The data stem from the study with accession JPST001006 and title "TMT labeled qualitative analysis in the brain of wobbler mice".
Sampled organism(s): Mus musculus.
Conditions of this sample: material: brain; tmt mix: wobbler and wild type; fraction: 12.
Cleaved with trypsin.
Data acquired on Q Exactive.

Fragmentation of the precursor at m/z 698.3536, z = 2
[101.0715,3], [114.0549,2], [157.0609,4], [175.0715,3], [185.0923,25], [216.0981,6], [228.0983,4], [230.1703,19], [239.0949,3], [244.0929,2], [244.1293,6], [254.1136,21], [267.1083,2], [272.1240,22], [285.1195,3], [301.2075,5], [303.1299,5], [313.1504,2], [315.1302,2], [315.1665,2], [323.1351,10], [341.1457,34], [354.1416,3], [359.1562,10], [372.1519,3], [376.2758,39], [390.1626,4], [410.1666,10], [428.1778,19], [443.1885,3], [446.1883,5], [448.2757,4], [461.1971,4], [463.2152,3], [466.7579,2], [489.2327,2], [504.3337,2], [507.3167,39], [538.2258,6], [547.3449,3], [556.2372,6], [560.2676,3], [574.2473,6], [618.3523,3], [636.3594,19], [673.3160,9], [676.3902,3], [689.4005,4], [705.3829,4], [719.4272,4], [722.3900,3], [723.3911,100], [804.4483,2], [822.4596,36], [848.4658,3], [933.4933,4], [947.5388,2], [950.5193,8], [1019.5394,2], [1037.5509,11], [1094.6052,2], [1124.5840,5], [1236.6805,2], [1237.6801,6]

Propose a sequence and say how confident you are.
[+42.0106]-AASSSQVSEMK[+229.1629] [99%]

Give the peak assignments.
mz,ion
101.0715,imm. Q
114.0549,b1
157.0609,SS-H2O internal
175.0715,SS internal
185.0923,b2
216.0981,SQ internal
230.1703,whole tag
244.1293,a3
254.1136,b3-H2O
272.1240,b3
285.1195,SSQ-H2O internal
303.1299,SSQ internal
315.1665,SQV internal
341.1457,b4-H2O
359.1562,b4
376.2758,y1
390.1626,SSSQ internal
428.1778,b5-H2O
446.1883,b5
466.7579,y6-H2O²⁺
507.3167,y2
556.2372,b6-H2O
574.2473,b6
618.3523,y3-H2O
636.3594,y3
673.3160,b7
705.3829,y4-H2O
723.3911,y4
804.4483,y5-H2O
822.4596,y5
933.4933,y6-NH3
950.5193,y6
1019.5394,y7-H2O
1037.5509,y7
1124.5840,y8
Probable co-eluting peptide: [+229.1629]-AFVESQQK[+229.1629], charge 2, m/z 697.91; its peaks: b2 448.2757, y2 504.3337, b3 547.3449, b4 676.3902, y4 719.4272, y5 848.4658, y6 947.5388, y7 1094.6052